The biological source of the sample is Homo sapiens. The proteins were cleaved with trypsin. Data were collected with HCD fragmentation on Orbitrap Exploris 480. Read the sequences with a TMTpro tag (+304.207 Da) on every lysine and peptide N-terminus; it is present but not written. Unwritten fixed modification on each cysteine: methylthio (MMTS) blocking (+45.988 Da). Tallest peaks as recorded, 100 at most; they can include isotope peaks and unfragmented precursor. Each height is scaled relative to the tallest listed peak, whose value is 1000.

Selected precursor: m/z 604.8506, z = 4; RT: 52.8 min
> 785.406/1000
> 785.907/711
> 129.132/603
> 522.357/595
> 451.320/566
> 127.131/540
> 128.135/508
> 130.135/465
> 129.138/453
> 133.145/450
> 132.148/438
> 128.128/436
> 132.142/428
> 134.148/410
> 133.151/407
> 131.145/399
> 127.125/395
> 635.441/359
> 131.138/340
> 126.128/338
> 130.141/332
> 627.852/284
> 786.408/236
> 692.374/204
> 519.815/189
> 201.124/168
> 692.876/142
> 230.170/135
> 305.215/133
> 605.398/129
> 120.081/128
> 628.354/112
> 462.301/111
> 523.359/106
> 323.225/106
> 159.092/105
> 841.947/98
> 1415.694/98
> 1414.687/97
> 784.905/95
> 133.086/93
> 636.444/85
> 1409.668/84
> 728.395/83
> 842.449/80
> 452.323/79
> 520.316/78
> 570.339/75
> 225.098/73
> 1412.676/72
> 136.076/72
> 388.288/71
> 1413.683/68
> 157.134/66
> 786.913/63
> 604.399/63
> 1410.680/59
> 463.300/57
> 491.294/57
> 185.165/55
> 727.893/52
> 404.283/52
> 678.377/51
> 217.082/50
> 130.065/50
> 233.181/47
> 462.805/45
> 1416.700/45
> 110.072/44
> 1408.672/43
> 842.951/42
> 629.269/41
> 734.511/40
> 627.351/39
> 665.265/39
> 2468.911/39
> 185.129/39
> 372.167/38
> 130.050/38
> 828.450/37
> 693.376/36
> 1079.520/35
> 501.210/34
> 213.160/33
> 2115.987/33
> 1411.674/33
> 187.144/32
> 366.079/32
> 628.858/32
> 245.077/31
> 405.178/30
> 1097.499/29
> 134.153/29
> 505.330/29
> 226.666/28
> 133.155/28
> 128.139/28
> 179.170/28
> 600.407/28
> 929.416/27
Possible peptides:
- WKDTDEADLVLAK, 99%
Elemental formula: C91[13C]21H181N19[15N]6O32
Calculated monoisotopic mass: 2415.3831 Da
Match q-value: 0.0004
From protein: Chromobox protein homolog 5 (CBX5, P45973)
Protein positions: 142-154
Protein's organism: Homo sapiens
Neutral mass: 2415.373 Da
Order not fixed by the main ion series: none
Fragment ions:
| m/z | ion |
|---|---|
| 126.13 | reporter ion |
| 127.13 | reporter ion |
| 127.13 | reporter ion |
| 128.13 | reporter ion |
| 128.14 | reporter ion |
| 128.14 | reporter ion |
| 129.13 | reporter ion |
| 129.14 | reporter ion |
| 130.14 | reporter ion |
| 130.14 | reporter ion |
| 131.14 | reporter ion |
| 131.15 | reporter ion |
| 132.14 | reporter ion |
| 132.15 | reporter ion |
| 133.15 | reporter ion |
| 133.15 | reporter ion |
| 133.16 | reporter ion |
| 134.15 | reporter ion |
| 134.15 | reporter ion |
| 157.13 | internal-LA-CO |
| 159.09 | immonium W |
| 185.13 | internal-LA |
| 185.17 | internal-LV-CO |
| 213.16 | internal-LV |
| 217.08 | internal-DT |
| 245.08 | internal-DE |
| 305.22 | whole tag |
| 451.32 | y1 |
| 452.32 | y1 iso1 |
| 462.30 | b2^2+ |
| 462.81 | b2^2+ iso1 |
| 491.29 | b1 |
| 505.33 | y2-NH3 |
| 519.82 | b3^2+ |
| 520.32 | b3^2+ iso1 |
| 522.36 | y2 |
| 523.36 | y2 iso1 |
| 570.34 | b4^2+ |
| 627.85 | b5^2+ |
| 628.35 | b5^2+ iso1 |
| 628.86 | b5^2+ iso2 |
| 635.44 | y3 |
| 636.44 | y3 iso1 |
| 692.37 | b6^2+ |
| 692.88 | b6^2+ iso1 |
| 693.38 | b6^2+ iso2 |
| 727.89 | b7^2+ |
| 728.40 | b7^2+ iso1 |
| 734.51 | y4 |
| 785.41 | b8^2+ |
| 785.91 | b8^2+ iso1 |
| 786.41 | b8^2+ iso2 |
| 786.91 | b8^2+ iso3 |
| 841.95 | b9^2+ |
| 842.45 | b9^2+ iso1 |
| 842.95 | b9^2+ iso2 |